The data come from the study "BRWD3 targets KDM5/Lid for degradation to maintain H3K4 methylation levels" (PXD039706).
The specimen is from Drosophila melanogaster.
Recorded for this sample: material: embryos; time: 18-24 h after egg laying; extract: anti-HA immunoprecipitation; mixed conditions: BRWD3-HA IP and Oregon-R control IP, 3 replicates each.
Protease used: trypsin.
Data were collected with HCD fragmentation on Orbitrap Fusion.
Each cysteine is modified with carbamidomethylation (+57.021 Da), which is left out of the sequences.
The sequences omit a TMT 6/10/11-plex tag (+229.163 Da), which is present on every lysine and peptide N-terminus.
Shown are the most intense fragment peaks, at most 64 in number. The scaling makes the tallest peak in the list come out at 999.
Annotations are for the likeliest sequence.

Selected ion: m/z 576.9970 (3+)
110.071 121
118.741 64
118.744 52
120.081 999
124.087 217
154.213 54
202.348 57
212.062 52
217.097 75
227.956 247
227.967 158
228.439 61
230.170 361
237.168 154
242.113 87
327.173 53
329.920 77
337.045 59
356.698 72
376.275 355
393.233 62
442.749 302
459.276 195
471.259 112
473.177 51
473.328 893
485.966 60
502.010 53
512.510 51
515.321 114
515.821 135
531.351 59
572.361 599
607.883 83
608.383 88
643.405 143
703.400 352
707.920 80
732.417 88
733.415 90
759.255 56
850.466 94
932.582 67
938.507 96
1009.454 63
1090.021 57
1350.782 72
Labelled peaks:
  376.28 y1 +K
  473.33 y2 +P
  237.17 y2^2
  459.28 b2 +QT
  572.36 b3 +L
  703.40 b4 +M
  850.47 b5 +F
  120.08 imm. F
  230.17 intact tag
Ranking:
1. QTLMFSATFPK - high
Mods: only the fixed ones
Molecular formula: C75[13C]8H131N15[15N]2O20S
Error: +0.3 ppm
Intensity explained: 53%
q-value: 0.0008
Neutral mass: 1727.969 Da